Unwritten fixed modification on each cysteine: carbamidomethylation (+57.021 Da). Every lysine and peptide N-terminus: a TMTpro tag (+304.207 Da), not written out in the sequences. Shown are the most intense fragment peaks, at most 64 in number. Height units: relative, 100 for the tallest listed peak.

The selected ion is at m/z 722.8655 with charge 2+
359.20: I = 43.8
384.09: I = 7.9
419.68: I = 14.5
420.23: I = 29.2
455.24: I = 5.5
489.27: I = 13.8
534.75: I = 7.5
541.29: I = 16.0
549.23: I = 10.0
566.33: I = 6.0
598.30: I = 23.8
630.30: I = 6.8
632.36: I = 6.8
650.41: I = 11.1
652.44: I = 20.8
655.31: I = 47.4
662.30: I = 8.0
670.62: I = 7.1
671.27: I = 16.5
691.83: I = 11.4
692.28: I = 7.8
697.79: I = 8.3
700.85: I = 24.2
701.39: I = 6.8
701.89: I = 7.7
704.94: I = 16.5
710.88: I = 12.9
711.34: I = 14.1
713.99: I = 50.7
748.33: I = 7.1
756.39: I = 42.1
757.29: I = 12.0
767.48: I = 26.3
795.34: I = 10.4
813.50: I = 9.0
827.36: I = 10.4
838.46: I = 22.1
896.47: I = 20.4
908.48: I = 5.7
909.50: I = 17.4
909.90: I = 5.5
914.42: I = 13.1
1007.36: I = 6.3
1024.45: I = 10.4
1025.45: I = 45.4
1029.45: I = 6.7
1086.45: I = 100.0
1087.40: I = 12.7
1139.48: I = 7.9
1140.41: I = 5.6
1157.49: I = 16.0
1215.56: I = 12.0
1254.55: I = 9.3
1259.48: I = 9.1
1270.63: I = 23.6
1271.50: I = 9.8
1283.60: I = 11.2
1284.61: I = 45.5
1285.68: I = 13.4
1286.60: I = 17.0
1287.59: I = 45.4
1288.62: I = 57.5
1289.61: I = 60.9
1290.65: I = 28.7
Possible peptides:
  DETYGTDALR (99%)
Intensity explained: 34% | Bond coverage: 7 of 9 | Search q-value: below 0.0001 | Protein match: Probable cytosol aminopeptidase (pepA, A0A291Q6F0) | Species: Streptomyces formicae | Neutral mass: 1443.716 Da | Stretches of unproven order: G5-D7
Assigned peaks: 1086.45 [b7], 713.99 [p-18(2+)], 1025.45 [y9], 359.20 [y3], 420.23 [b1], 1270.63 [b9], 896.47 [y8], 1157.49 [b8], 1087.40 [b7+i], 650.41 [b3], 795.34 [y7 or b4-18], 549.23 [b2], 1271.50 [b9+i], 813.50 [b4], 1139.48 [b8-18], 1007.36 [y9-18], 1140.41 [b8-18+i]

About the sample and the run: The sample analysed here came from Streptomyces formicae. Sample details: material: whole-cell biomass; medium: SFM agar; time: 5 days growth. enzyme=trypsin. The fragmentation method was CID, and the measurements were made on Orbitrap Eclipse. The fragment scans are low resolution (about ±0.5 m/z).